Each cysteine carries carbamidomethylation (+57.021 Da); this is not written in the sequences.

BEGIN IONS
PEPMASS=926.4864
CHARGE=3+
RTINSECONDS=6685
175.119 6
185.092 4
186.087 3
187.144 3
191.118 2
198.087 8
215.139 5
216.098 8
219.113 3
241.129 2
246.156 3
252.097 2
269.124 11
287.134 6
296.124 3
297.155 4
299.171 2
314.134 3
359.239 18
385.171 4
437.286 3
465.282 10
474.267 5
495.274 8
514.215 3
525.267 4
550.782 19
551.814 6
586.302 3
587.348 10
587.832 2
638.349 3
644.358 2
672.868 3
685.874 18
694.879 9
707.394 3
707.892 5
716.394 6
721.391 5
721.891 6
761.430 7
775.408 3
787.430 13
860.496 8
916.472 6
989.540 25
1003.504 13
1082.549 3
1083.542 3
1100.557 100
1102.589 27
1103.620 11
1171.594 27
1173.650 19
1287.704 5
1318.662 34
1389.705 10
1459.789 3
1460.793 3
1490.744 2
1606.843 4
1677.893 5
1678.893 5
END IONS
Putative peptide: TLIHPAQVEIANTAFAPSEAEIDLAR
Estimated confidence: 99%
Mods: none | Chemical formula: C123H197N33O40 | Monoisotopic mass: 2776.4396 Da | Explained intensity: 87% | Backbone bonds with an ion: 20 of 25 | Source protein: Citrate lyase, beta subunit (citE, Q5LXD8) | Organism: Ruegeria pomeroyi | Residues whose order the peaks leave open: T1-L2, I3-H4, P5-Q7, A11-N12
Fragment annotation: y1 = 175.119; int(PS) = 185.092; int(AN) = 186.087; a2 = 187.144; int(AF-CO) = 191.118; int(NT-H2O) = 198.087; b2 = 215.139; int(NT) = 216.098; int(AF) = 219.113; y2 = 246.156; int(ANT-H2O) = 269.124; int(ANT) = 287.134; int(PSE-H2O) = 296.124; int(PAQ) = 297.155; int(AQV) = 299.171; int(PSE) = 314.134; y3 = 359.239; int(APSE) = 385.171; a4 = 437.286; b4 = 465.282; y4 = 474.267; b9 2+ = 495.274; int(PSEAE) = 514.215; int(PAQVE) = 525.267; y10 2+ = 550.782; b10 2+ = 551.814; y11 2+ = 586.302; y5 = 587.348; int(PAQVEI) = 638.349; b12 2+ = 644.358; b13-H2O 2+ = 685.874; b13 2+ = 694.879; y6 = 716.394; b14-H2O 2+ = 721.391; b14-NH3 2+ = 721.891; b7 = 761.430; y7 = 787.430; b8 = 860.496; y8 = 916.472; b9 = 989.540; y9 = 1003.504; y10-H2O = 1082.549; y10-H2O isotope = 1083.542; y10 = 1100.557; y11 = 1171.594; b12 = 1287.704; y12 = 1318.662; y13 = 1389.705; b14 = 1459.789; b14 isotope = 1460.793; y14 = 1490.744; b15 = 1606.843; b16 = 1677.893; b16 isotope = 1678.893

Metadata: The study's record names Alteromonas macleodii and Ruegeria pomeroyi DSS-3. Proteins were cut into peptides with trypsin. Spectra from Orbitrap Fusion.